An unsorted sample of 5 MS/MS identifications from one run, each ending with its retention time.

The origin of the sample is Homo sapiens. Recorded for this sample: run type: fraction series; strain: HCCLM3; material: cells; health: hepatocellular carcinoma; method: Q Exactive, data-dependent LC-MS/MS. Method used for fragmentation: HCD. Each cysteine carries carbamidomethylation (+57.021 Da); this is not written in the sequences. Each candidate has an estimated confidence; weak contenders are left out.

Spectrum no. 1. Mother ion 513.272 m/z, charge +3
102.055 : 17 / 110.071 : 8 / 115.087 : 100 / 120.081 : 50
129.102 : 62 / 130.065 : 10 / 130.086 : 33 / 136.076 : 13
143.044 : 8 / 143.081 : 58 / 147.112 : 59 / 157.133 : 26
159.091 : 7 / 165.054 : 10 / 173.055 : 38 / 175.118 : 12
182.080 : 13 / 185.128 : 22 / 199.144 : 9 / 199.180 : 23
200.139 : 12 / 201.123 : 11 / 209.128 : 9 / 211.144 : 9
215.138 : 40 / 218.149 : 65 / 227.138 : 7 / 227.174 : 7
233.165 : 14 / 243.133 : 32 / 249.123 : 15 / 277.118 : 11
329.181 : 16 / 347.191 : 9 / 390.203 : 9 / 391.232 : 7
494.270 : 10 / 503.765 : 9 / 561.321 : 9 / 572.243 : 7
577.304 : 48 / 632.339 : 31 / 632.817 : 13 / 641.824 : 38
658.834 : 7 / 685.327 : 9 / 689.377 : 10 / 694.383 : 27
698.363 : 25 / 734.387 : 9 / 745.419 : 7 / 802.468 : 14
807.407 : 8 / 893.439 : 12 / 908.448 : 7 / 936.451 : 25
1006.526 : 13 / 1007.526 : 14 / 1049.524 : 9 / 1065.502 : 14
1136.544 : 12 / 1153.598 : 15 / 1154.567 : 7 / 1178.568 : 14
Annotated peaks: a2 115.09 | y2 218.15 | y1-H2O 129.10 | y1 147.11 | b2 143.08 | imm F 120.08 | y9²⁺ 577.30 | internal LE-CO 215.14 | y10²⁺ 641.82 | y1-NH3 130.09 | internal LE 243.13 | internal AL-CO 157.13 | y11²⁺ 698.36 | internal AL 185.13 | imm E 102.06 | y3-H2O 329.18 | y9 1153.60 | internal EF-CO 249.12 | y8 iso1 1007.53 | y10-H2O²⁺ 632.82 | y8 1006.53 | y7 893.44 | y2-H2O 200.14 | y2-NH3 201.12 | internal EF 277.12 | y8²⁺ 503.77 | y6²⁺ 390.20 | y3 347.19
Best match: AALEFLNRFEEAK (prob. 0.99)
tR = 41.5 min

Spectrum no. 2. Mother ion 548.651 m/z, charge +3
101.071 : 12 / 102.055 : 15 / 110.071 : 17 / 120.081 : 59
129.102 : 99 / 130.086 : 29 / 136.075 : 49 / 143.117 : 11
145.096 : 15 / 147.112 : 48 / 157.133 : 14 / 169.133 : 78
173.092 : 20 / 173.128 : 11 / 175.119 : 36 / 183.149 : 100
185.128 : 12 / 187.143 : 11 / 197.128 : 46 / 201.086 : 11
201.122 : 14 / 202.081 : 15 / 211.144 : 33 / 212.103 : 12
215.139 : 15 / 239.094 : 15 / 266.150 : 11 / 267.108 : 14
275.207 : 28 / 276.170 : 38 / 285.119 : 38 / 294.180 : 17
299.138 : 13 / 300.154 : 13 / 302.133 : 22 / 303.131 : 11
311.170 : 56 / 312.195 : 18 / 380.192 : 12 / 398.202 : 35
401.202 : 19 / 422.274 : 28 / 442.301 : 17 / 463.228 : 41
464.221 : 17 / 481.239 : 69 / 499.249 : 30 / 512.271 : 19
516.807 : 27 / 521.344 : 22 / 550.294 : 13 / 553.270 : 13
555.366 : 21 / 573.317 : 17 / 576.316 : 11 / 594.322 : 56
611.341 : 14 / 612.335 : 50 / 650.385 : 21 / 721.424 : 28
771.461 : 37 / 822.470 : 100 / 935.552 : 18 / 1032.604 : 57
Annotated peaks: internal IP-CO 183.15 | b8 822.47 | y1-H2O 129.10 | a2 169.13 | b5-H2O 481.24 | imm F 120.08 | y9 1032.60 | b3 311.17 | b6-H2O 594.32 | b6 612.34 | y1 147.11 | b2 197.13 | internal FK 276.17 | internal NST-H2O 285.12 | b4 398.20 | internal IP 211.14 | b5 499.25 | y1-NH3 130.09 | y3 422.27 | y6 721.42 | y2 275.21 | y9²⁺ 516.81 | internal TAE 302.13 | y4 521.34 | y5 650.39 | internal TA 173.09 | internal TAEV 401.20 | internal PITAE 512.27 | y8 935.55 | internal TI 215.14 | internal NS 202.08 | internal TA-CO 145.10 | imm E 102.06 | internal PITAEV 611.34 | internal AEV 300.15 | b4-H2O 380.19 | internal TI-CO 187.14 | internal NST 303.13 | internal AE 201.09
Best match: PVNSTIPITAEVFKK (prob. 0.99)
tR = 37.6 min

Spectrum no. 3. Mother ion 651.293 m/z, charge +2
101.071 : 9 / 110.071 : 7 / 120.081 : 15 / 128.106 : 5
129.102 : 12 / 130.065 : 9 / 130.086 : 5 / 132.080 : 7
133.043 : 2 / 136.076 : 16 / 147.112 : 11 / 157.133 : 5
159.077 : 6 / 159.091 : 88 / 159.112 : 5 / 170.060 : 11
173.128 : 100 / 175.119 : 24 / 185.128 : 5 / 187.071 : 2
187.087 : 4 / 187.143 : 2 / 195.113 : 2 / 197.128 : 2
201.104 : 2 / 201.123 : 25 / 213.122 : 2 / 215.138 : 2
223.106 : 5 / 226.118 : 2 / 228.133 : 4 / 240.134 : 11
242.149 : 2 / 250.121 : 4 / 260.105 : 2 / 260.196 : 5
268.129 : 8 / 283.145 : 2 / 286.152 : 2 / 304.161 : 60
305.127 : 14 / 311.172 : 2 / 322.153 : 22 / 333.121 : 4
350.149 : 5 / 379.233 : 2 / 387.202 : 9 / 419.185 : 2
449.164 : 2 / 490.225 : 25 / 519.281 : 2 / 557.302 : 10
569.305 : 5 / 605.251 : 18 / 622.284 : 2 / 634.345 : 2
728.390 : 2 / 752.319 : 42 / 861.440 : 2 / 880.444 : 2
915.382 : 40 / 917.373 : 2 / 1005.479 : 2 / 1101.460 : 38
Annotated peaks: a2 173.13 | imm W 159.09 | y2 304.16 | y6 752.32 | y7 915.38 | y8 1101.46 | y4 490.23 | b2 201.12 | y1 175.12 | internal WY-CO 322.15 | y5 605.25 | imm Y 136.08 | imm F 120.08 | b3 387.20 | internal DA-CO 159.08 | internal WY 350.15 | y2-H2O 286.15 | y3 419.19 | internal FDAD 449.16 | internal DA 187.07
Best match: TVWYFDADER (prob. 0.99)
tR = 38.5 min

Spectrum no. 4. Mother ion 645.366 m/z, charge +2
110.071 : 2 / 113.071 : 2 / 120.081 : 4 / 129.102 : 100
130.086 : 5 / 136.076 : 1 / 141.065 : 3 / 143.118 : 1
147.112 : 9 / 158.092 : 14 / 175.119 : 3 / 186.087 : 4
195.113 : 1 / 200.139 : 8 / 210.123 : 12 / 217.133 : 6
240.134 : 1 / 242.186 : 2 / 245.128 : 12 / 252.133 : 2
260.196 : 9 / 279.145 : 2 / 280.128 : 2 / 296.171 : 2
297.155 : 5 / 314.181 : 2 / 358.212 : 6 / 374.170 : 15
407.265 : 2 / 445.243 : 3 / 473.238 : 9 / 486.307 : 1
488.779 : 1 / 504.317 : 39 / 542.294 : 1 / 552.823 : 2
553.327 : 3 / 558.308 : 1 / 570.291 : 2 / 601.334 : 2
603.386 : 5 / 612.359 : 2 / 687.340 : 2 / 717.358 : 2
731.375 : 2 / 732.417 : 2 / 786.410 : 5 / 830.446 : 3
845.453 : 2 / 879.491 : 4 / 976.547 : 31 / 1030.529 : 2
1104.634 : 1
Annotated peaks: y1-H2O 129.10 | y4 504.32 | y8 976.55 | internal PFE 374.17 | a2 158.09 | internal PF 245.13 | y2 260.20 | internal PFEV 473.24 | y1 147.11 | internal AK 200.14 | internal PF-CO 217.13 | internal PFL 358.21 | b3-NH3 297.16 | y1-NH3 130.09 | y5 603.39 | b7 786.41 | y7 879.49 | b2 186.09 | imm F 120.08 | y9²⁺ iso1 553.33 | y9²⁺ 552.82 | y2-H2O 242.19 | y6 732.42 | y3 407.27 | internal PFEVPF 717.36 | b6 687.34 | b9 1030.53 | internal PFEVP 570.29 | b3 314.18 | b3-H2O 296.17 | y8²⁺ 488.78 | b5 558.31 | y9 1104.63 | y4-H2O 486.31
Best match: NAKPFEVPFLK (prob. 0.99)
tR = 40.8 min

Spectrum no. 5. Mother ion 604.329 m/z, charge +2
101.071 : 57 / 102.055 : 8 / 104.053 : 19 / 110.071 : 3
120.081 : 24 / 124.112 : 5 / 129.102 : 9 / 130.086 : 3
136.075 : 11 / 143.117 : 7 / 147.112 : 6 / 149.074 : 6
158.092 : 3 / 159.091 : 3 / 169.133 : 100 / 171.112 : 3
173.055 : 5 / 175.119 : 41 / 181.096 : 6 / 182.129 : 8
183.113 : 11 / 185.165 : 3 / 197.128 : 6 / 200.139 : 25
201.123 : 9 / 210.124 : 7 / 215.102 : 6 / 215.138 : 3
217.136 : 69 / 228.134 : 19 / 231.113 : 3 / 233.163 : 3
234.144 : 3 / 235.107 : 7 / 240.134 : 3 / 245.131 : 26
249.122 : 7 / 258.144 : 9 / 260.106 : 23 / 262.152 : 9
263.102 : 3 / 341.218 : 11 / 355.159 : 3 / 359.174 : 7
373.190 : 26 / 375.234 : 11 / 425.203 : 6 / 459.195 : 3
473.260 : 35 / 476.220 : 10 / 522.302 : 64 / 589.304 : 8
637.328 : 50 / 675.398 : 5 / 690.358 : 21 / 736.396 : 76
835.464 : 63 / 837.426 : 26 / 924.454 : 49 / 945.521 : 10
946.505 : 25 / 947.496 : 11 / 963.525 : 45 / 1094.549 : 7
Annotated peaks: y6 736.40 | a2 217.14 | y4 522.30 | y7 835.46 | imm Q 101.07 | y5 637.33 | y8 963.53 | y1 175.12 | y8-H2O²⁺ 473.26 | b3 373.19 | b2 245.13 | internal QV-CO 200.14 | b8 946.51 | imm F 120.08 | internal MQ 260.11 | internal QV 228.13 | imm M 104.05 | internal LS-H2O 183.11 | y3 375.23 | y8-H2O 945.52 | internal LS 201.12 | y2 262.15 | internal MQV 359.17 | internal DF-CO 235.11 | internal VD 215.10 | internal DF 263.10 | y1-NH3 158.09
Best match: LMQVVDFLSR (prob. 0.99)
tR = 43.2 min